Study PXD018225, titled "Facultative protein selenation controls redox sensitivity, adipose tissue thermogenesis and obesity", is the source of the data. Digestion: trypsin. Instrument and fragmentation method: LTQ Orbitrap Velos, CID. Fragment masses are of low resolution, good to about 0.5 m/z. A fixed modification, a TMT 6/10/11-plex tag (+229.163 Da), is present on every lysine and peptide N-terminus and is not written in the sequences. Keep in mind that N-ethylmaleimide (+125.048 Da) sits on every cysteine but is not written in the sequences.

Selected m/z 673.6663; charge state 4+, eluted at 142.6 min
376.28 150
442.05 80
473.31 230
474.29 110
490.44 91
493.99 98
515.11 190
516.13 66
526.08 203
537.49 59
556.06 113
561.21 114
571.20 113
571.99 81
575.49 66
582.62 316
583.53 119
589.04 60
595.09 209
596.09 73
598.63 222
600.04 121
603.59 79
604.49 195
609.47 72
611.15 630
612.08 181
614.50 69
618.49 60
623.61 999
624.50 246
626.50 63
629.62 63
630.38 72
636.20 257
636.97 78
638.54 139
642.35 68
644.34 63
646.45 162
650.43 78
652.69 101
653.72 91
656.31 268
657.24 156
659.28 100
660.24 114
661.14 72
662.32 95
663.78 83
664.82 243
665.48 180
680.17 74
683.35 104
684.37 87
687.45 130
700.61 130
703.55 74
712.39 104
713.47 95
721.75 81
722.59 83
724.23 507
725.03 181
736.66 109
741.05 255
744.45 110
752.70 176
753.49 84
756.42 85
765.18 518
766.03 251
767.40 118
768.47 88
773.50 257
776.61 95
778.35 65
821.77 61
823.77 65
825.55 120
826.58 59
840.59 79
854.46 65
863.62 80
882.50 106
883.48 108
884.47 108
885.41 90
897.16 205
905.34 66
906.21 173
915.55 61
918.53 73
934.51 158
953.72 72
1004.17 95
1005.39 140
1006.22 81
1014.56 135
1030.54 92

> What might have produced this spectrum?
  QLGLALGPALGLLGDSFRPLPK (0.99)

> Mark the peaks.
- b11²⁺, 611.15
- y12²⁺, 765.18
- b13²⁺, 724.23
- b10²⁺, 582.62
- y2, 473.31
- b14²⁺, 752.70
- y1, 376.28
- b18²⁺, 1005.39
- b6, 825.55
- y11²⁺, 736.66
- b7, 882.50
- y4, 683.35
- b5, 712.39
- b6 M+1, 826.58

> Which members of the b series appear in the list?
b5, b6, b7, b10, b11, b13, b14 and b18.

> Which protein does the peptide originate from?
Collagen type V alpha 3 chain (Col5a3, Q9JLI2), residues 118 to 139.

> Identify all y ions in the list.
y1, y2, y4, y11 and y12.

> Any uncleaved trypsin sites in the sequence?
No.